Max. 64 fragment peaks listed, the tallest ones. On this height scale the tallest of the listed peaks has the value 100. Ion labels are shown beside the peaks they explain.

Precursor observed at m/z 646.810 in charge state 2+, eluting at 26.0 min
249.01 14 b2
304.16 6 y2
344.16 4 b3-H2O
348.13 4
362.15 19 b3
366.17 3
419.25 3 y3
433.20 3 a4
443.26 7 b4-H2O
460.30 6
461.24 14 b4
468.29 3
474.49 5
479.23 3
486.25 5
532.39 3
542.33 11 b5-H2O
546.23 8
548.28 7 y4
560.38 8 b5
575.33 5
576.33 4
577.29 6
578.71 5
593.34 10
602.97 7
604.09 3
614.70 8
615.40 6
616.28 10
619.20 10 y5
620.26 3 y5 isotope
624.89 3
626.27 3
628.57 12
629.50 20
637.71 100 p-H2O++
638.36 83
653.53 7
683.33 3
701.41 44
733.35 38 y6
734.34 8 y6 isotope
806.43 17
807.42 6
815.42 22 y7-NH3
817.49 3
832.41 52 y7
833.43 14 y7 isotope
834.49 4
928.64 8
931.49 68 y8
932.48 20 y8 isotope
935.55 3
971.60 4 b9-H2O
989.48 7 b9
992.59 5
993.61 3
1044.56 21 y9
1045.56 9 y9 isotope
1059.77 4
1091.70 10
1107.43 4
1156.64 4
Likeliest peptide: M[Oxidation]TIVVNAEDER
Reliability: firm
Mods: oxidation on M1 | Molecular formula: C52H89N15O21S | Share of listed intensity explained: 57% | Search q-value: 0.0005

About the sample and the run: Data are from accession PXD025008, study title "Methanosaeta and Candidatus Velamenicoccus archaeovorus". Sample details: run type: fraction series; organism: Methanosaeta and Candidatus Velamenicoccus archaeovorus (enrichment culture); material: cells; medium: methanogenic medium with limonene as carbon source; fraction: gel slice 10. The proteins were cleaved with trypsin. Which instrument and fragmentation? LTQ Orbitrap Velos and CID. Fragment tolerance: 0.5 m/z.